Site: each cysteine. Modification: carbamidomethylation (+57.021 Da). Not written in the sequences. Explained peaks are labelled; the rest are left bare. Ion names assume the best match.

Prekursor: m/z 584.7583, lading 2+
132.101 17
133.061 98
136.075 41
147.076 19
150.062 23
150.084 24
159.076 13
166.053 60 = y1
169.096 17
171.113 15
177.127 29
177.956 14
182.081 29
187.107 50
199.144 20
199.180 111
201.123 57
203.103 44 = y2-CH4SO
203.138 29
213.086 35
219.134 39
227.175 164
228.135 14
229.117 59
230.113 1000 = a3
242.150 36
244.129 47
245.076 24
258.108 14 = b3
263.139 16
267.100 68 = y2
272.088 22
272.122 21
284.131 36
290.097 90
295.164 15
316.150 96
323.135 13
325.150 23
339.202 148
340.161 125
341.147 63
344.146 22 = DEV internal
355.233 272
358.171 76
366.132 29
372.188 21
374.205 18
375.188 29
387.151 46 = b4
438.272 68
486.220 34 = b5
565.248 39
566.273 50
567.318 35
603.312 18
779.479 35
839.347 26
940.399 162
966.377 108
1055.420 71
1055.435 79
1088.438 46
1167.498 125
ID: AADEVIDTSTM(ox) - tentative, 55%
Measured neutral mass: 1167.502 Da

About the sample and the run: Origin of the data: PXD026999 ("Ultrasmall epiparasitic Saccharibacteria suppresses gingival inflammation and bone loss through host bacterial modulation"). Taxonomy: Schaalia odontolytica. The study asks how association with the ultrasmall epibiont Saccharibacteria (TM7) changes its host bacterium Schaalia odontolytica XH001 and its ability to induce periodontal inflammation. Cell wall proteomes of XH001 cultures with and without the TM7 epibiont (5 biological replicates each) were compared by nanoLC-MS/MS. Recorded for this sample: material: cell wall; medium: brain heart infusion (BHI) broth; time: 24 h growth; extract: mutanolysin-released cell wall proteins. Protease used: trypsin. Acquired on Orbitrap Fusion.